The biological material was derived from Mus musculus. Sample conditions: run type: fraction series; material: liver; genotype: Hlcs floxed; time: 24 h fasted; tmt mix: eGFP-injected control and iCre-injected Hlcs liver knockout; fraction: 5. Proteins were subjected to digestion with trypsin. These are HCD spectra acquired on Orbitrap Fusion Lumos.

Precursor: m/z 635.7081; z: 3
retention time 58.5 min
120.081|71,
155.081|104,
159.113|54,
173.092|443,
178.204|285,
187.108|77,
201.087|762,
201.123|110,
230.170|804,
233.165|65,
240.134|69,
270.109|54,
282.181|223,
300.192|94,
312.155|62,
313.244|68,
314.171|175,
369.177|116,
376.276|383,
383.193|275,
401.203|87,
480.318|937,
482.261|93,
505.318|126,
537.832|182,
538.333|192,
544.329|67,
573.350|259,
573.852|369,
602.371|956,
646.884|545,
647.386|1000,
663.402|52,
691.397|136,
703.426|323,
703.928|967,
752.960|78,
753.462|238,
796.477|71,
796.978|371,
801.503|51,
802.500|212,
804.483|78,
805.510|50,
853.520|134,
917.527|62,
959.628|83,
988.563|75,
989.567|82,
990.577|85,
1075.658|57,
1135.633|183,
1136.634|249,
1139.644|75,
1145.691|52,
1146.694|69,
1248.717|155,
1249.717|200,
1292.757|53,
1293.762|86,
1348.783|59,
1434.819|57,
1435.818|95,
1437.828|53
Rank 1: AELSVIFADK[+229.1629]PEK[+229.1629]
Estimated probability: 99%
Molecular formula: C82[13C]8H147N17[15N]2O25; Theoretical neutral mass: 1904.1025 Da; Intensity explained: 59%; Protein: Long-chain-fatty-acid--CoA ligase 1 (Acsl1, P41216); Location: 194-206; Taxon: Mus musculus; Precursor neutral mass: 1904.102 Da; Order taken from the database: A1-E2
Explained peaks: 120.081 -> F immonium, 159.113 -> int SV-28, 173.092 -> a_2, 187.108 -> int SV, 201.087 -> b_2, 201.123 -> int LS, 230.170 -> intact tag, 282.181 -> int LSV-18, 300.192 -> int LSV, 314.171 -> b_3, 376.276 -> y_1, 383.193 -> b_4-18, 401.203 -> b_4, 480.318 -> y_4^2, 482.261 -> b_5-18, 505.318 -> y_2, 537.832 -> y_5^2, 538.333 -> y_5^2 13C, 544.329 -> int ADK[+229.1629], 573.350 -> y_6^2, 573.852 -> y_6^2 13C, 602.371 -> y_3, 646.884 -> y_7^2, 691.397 -> int FADK[+229.1629], 703.426 -> y_8^2, 752.960 -> y_9^2, 796.477 -> y_10^2, 959.628 -> y_4, 1145.691 -> y_6, 1146.694 -> y_6 13C, 1292.757 -> y_7